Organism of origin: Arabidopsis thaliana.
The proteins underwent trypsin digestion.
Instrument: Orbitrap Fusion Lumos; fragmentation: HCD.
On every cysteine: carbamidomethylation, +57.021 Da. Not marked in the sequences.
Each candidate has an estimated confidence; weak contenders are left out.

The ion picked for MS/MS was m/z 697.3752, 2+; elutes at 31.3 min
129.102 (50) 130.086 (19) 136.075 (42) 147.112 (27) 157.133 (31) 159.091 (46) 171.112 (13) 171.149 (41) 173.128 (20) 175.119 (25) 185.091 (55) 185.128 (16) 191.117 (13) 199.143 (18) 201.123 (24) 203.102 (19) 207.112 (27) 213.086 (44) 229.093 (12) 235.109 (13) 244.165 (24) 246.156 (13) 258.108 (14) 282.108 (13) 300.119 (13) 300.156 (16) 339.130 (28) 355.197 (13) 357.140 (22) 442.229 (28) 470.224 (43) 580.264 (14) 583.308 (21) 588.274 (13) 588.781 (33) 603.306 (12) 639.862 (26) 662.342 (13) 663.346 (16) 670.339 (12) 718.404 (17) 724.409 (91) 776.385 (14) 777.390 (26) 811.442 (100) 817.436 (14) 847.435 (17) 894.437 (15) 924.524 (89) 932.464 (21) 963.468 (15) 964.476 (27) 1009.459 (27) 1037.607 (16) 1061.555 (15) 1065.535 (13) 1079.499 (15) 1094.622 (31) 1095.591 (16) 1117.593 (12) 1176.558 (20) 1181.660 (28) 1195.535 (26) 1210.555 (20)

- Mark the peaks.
  y7: 811.442
y6: 724.409
y8: 924.524
a2: 185.091
b2: 213.086
b5: 470.224
y10: 1094.622
y11: 1181.660
b4-H2O: 339.130
a5: 442.229
y12^2+: 639.862
y1: 175.119
internal LS: 201.123
b4: 357.140
b6: 583.308
internal LS-CO: 173.128
y9: 1037.607
b3-H2O: 282.108
internal PSGL: 355.197
internal GL: 171.112
b3: 300.119
b7: 670.339

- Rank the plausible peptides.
  DPSGLLSPHTITR
P(correct): 0.99